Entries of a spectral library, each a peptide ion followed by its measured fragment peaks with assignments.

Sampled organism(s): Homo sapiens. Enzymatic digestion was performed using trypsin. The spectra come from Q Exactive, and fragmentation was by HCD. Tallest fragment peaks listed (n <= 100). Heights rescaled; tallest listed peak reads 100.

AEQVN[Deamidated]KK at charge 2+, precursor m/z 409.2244
128.071 2
129.066 5
129.093 2
129.102 35 y1-H2O
130.086 12 y1-NH3
134.966 5
138.055 1
144.063 7
147.113 20 y1
149.024 4
155.082 27
166.045 32
166.059 1
173.070 1
173.092 100 a2
173.108 2
175.120 4
178.039 5
182.129 4
183.077 1 b2-H2O
183.113 10
198.124 8
200.021 1
200.139 4 internal QV-CO
201.087 55 b2
210.124 1
211.108 2
212.104 1
214.986 4
216.030 6
218.114 2
226.119 21
228.016 2
228.135 2 internal QV
238.949 4
240.098 12 internal EQ-H2O
241.081 1
244.129 39 internal N[Deamidated]K
257.197 6 y2-H2O
258.108 7 internal EQ
258.182 1 y2-NH3
262.141 4
264.132 7
268.960 2
275.208 55 y2
280.004 7
281.102 8
282.143 2
286.104 2
286.970 11
287.107 4
288.041 4
289.097 6
291.173 2
292.029 4
294.146 2
294.181 1
300.180 19
300.672 16 y5-NH3++
303.085 1
305.951 8
305.986 8
309.186 4 y5++
310.023 1
318.049 5
319.050 13
320.079 4
323.962 2
325.151 5
325.186 2
329.146 18 b3
337.060 11
339.168 2
343.199 7 internal VN[Deamidated]K
347.049 4
356.186 10
364.700 20 y6-H2O++
365.058 4
372.224 8 y3-H2O
373.208 4 y3-NH3
373.708 5 y6++
390.235 83 y3
391.027 3
393.175 4
400.218 2 prec-H2O++
428.216 2 b4
453.246 4
454.237 2
471.299 4
472.242 2
489.303 45 y4
581.344 2
582.332 5
599.350 21
600.339 47 y5-NH3
617.362 39 y5
617.457 2
711.370 4
728.396 6 y6-H2O
746.403 13 y6
ID confidence: very high

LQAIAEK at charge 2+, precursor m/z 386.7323
129.066 1
129.103 28 y1-H2O
130.087 17 y1-NH3
131.118 49
136.076 4
147.101 1
147.113 30 y1
155.082 4
157.061 1
157.134 15 internal AI-CO
172.108 2 internal QA-CO
173.092 5 internal AE-CO
173.128 3
175.119 3
182.093 4
183.076 3 internal AE-H2O
185.129 24 internal AI
195.077 8
197.129 3
200.103 7 internal QA
201.087 19 internal AE
208.097 16
214.155 3 a2
222.123 1
225.124 19 b2-NH3
240.135 9
242.150 34 b2
244.130 2
256.166 20 internal AIA
258.145 29 y2-H2O
268.165 6
272.125 1
275.208 1
276.155 29 y2
285.192 2 a3
295.177 4 b3-H2O
296.160 17 b3-NH3
307.142 4
311.171 4
313.187 15 b3
314.170 4 internal IAE
321.185 13 y6-H2O++
329.183 3 y3-H2O
332.230 1
339.203 2
342.167 1
347.193 76 y3
357.213 5
366.215 4
367.198 11
384.224 4 internal QAIA
400.183 2
418.175 2
433.276 3
460.277 25 y4
474.299 1
495.256 4
496.276 2
513.256 1
531.314 100 y5
629.334 1
641.363 9 y6-H2O
642.346 60 y6-NH3
659.372 30 y6
ID confidence: very high

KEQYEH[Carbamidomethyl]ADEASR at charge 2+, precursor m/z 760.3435
126.053 2
129.102 45
136.076 3 Y immonium
158.092 3 y1-NH3
167.092 10
175.119 27 y1
181.097 2
195.112 9
203.482 2
212.139 10
213.123 4
222.123 3
240.097 4 internal EQ-H2O
240.134 27 b2-H2O
247.142 5
258.108 4 internal EQ
258.145 15 b2
262.150 11 y2
264.132 2 internal QY-CO
292.129 8 internal QY
333.188 34 y3
334.187 2
351.166 5
368.193 17 b3-H2O
369.176 5 b3-NH3
386.202 18 b3
403.158 3
421.166 6
421.688 11 y7++
444.218 4 y4-H2O
462.230 81 y4
477.209 3 y8-H2O++
486.215 2 y8++
497.241 2
521.270 8 a4
531.254 5 b4-H2O
532.238 3 b4-NH3
549.268 12 b4
567.745 13 y9++
573.509 2
577.256 37 y5
594.253 2 b9++
614.745 2
622.765 29 y10-H2O++
623.260 44 y10-NH3++
630.271 2
631.771 65 y10++
631.866 4
648.295 66 y6
650.316 3 a5
661.284 4 b5-NH3
678.306 24 b5
679.293 3
687.289 27 y11-H2O++
696.295 56 y11++
701.285 3
701.772 3
730.329 4
742.334 9
742.828 14
743.324 15
751.339 44 prec-H2O++
751.830 82 prec-NH3++
816.970 2
825.342 5 y7-NH3
842.247 2
842.373 100 y7
854.374 3 b6-H2O
872.387 26 b6
915.417 3
928.406 3
930.357 4
943.427 12 b7
944.445 8
953.394 5
971.419 61 y8
973.400 2
1058.456 36 b8
1134.483 64 y9
1187.498 11 b9
1188.478 3
1244.538 3 y10-H2O
1245.517 9 y10-NH3
1258.534 4 b10
1262.534 26 y10
1345.555 8 b11
1373.561 3 y11-H2O
1391.586 27 y11
1401.559 3
1402.563 4
ID confidence: high